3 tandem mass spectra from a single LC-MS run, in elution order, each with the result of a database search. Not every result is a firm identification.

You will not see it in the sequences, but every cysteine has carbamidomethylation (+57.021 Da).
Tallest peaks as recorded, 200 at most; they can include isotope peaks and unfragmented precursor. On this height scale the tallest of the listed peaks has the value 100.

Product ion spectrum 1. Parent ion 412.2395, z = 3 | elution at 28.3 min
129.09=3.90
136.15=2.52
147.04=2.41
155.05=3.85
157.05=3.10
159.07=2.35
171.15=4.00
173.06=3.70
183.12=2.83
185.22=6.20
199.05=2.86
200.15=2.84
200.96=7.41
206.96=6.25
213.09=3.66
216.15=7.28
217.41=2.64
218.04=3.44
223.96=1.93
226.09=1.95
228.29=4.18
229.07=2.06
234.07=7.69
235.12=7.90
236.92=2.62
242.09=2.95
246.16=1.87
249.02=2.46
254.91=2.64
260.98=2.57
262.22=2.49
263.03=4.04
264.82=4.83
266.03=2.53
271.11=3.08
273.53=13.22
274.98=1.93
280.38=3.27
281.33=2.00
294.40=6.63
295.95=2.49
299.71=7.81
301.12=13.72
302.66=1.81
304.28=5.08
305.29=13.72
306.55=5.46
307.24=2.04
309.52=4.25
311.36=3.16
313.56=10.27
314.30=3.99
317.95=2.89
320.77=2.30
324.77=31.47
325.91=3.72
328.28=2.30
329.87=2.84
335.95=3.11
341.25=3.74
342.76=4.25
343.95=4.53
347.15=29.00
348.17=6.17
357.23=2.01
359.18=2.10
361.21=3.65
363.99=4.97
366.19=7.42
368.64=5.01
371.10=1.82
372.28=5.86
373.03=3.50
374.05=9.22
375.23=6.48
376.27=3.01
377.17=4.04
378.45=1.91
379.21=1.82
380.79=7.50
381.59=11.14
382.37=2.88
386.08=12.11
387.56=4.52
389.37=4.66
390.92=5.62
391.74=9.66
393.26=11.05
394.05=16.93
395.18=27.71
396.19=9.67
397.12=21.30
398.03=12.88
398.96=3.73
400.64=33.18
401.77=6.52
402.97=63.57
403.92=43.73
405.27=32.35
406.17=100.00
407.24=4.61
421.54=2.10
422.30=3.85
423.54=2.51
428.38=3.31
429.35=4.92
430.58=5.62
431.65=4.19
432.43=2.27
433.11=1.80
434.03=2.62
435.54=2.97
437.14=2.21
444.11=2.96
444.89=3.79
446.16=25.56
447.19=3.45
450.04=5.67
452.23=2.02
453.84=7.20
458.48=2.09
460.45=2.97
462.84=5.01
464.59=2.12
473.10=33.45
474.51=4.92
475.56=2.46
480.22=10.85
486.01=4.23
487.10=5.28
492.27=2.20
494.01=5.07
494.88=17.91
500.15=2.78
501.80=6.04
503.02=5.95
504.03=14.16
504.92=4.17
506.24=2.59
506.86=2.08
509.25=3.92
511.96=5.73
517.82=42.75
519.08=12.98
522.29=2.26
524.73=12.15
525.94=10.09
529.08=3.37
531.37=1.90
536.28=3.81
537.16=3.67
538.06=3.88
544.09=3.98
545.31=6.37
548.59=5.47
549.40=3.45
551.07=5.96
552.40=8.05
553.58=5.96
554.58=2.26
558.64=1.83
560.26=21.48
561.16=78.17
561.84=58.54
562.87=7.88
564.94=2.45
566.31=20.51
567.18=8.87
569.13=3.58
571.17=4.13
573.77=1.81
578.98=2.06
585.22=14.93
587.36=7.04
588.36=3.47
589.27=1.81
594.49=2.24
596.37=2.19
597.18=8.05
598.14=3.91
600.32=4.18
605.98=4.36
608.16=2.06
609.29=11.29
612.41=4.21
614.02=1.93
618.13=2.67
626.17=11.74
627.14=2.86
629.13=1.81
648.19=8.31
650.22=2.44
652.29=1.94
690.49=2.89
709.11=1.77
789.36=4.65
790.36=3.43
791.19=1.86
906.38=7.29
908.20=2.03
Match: LSKPAEYVISK
Confidence: 0.50
Alternatives: ISKPAEYVISK, probability 0.50
What each peak is (top candidate): a3+ = 301.12 | b6++ = 313.56 | y3+ = 347.15 | b7++ = 395.18 | y7++ = 405.27 | parent-H2O+++ = 406.17 | y4+ = 446.16 | y4+ 13C = 447.19 | y9++ = 517.82 | y10++ = 561.16 | y5+ = 609.29 | b6+ = 626.17 | b6+ 13C = 627.14

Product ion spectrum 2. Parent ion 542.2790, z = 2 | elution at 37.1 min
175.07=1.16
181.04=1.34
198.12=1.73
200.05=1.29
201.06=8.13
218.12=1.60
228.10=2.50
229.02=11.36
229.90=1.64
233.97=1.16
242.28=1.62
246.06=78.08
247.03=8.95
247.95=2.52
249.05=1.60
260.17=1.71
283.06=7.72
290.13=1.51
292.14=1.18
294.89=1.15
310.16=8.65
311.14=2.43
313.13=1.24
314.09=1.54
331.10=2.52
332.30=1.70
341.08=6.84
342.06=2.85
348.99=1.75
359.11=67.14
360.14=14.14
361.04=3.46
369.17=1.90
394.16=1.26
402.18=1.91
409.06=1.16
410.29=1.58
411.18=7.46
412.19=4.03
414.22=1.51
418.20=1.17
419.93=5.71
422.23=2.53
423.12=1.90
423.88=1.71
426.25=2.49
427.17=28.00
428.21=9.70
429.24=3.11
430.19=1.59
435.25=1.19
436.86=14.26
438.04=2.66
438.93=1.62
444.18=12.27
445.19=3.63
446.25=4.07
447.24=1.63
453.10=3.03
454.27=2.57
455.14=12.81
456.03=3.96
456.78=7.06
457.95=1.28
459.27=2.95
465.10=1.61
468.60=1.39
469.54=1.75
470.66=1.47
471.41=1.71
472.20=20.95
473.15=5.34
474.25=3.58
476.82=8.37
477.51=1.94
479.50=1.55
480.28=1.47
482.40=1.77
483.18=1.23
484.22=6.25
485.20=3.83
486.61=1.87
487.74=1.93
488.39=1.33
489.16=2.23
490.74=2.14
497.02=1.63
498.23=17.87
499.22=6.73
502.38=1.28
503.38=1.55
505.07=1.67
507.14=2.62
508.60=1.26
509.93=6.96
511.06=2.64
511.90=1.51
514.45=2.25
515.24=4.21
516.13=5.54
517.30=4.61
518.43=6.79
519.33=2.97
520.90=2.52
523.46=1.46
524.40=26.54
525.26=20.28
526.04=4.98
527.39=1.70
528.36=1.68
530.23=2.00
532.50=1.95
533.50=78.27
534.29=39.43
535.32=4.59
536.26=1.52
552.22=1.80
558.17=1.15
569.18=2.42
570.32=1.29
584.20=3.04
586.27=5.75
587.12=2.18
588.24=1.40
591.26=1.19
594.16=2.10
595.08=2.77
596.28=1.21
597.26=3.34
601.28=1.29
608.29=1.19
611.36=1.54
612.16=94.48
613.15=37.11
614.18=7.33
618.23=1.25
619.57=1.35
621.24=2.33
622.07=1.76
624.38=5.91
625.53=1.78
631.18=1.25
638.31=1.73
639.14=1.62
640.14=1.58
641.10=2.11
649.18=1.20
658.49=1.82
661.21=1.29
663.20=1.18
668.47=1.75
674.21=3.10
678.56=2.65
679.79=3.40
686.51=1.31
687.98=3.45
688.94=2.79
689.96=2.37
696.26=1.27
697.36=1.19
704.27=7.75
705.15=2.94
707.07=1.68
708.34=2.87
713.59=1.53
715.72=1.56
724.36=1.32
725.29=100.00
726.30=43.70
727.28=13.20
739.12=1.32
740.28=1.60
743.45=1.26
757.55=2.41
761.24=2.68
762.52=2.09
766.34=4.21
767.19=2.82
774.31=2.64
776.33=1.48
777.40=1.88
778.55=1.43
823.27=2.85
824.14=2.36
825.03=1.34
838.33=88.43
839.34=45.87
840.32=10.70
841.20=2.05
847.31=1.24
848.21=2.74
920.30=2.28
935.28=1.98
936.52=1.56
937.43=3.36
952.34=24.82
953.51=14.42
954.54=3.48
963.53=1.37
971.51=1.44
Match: MNLINSTYK
Confidence: 0.99
Molecular formula: C47H78N12O15S
Error: +0.4 ppm
What each peak is: b2-H2O+ = 228.10 | b2-NH3+ = 229.02 | b2+ = 246.06 | y2+ = 310.16 | a3+ = 331.10 | b3-H2O+ = 341.08 | b3+ = 359.11 | b3+ 13C = 360.14 | y3+ = 411.18 | a4+ = 444.18 | b4-NH3+ = 455.14 | b4-NH3+ 13C = 456.03 | b4+ = 472.20 | b4+ 13C = 473.15 | y8++ = 476.82 | y4+ = 498.23 | y4+ 13C = 499.22 | parent-H2O++ = 533.50 | b5-NH3+ = 569.18 | b5+ = 586.27 | b5+ 13C = 587.12 | y5+ = 612.16 | y5+ 13C = 613.15 | y6-NH3+ = 708.34 | y6+ = 725.29 | y6+ 13C = 726.30 | b7+ = 774.31 | y7+ = 838.33 | y7+ 13C = 839.34 | b8+ = 937.43 | y8+ = 952.34 | y8+ 13C = 953.51

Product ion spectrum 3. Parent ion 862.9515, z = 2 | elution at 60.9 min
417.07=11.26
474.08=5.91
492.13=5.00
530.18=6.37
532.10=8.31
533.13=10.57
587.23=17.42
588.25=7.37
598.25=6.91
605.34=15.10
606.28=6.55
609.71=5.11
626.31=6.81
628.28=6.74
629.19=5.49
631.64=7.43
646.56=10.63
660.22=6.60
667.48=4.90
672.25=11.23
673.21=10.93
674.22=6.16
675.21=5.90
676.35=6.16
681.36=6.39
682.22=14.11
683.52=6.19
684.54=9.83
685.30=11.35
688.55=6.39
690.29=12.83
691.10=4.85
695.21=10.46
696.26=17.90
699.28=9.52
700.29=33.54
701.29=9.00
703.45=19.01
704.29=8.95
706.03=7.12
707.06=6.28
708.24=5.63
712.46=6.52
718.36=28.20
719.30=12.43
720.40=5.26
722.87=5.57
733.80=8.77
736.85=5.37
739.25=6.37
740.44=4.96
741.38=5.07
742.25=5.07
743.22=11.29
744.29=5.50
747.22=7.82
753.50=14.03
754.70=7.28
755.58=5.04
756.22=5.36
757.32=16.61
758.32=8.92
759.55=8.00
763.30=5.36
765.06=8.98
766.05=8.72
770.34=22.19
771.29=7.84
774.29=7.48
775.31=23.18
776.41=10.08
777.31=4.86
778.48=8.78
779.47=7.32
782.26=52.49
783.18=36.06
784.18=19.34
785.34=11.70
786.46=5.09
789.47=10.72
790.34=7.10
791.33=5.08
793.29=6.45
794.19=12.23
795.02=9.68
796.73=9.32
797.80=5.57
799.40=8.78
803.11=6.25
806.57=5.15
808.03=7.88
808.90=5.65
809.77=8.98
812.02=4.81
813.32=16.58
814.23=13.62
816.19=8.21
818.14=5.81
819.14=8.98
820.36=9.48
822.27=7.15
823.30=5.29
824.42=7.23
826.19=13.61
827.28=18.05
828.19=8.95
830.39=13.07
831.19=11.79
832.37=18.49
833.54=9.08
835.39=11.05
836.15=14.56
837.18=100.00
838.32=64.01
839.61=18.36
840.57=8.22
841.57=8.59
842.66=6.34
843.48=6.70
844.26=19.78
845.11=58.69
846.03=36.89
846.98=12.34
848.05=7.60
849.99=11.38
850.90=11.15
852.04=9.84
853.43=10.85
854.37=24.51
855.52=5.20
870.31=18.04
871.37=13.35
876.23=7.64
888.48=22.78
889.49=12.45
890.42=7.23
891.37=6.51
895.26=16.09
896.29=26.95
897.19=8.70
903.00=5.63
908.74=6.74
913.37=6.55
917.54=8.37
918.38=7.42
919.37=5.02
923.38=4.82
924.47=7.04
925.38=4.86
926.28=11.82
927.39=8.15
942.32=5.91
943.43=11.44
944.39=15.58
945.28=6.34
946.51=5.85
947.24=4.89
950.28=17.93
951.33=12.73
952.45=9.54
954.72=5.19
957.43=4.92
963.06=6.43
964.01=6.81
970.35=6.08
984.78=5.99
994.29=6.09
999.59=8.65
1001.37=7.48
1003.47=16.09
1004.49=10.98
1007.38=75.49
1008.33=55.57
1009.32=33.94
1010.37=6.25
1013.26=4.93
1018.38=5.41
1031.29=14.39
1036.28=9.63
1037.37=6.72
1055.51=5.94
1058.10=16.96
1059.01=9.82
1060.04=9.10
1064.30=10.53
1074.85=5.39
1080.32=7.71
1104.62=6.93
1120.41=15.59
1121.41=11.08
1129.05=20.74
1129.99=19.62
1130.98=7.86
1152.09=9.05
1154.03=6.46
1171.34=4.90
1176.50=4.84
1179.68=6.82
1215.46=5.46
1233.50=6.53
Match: LGSYALIGLPNSYSNR
Confidence: 0.90
Molecular formula: C77H121N21O24
Error: -0.5 ppm
What each peak is: b5+ = 492.13 | b6-H2O+ = 587.23 | b6-H2O+ 13C = 588.25 | a7+ = 690.29 | b7-H2O+ = 700.29 | b7-H2O+ 13C = 701.29 | b7+ = 718.36 | b7+ 13C = 719.30 | b8-H2O+ = 757.32 | b8-H2O+ 13C = 758.32 | b8+ = 775.31 | b8+ 13C = 776.41 | y7+ = 837.18 | y7+ 13C = 838.32 | b9+ = 888.48 | b9+ 13C = 889.49 | y9+ = 1007.38 | y9+ 13C = 1008.33 | y10+ = 1120.41 | y10+ 13C = 1121.41

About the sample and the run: The protease used was trypsin. Fragmentation mode: CID. MS2 resolution: low (0.5 m/z tolerance).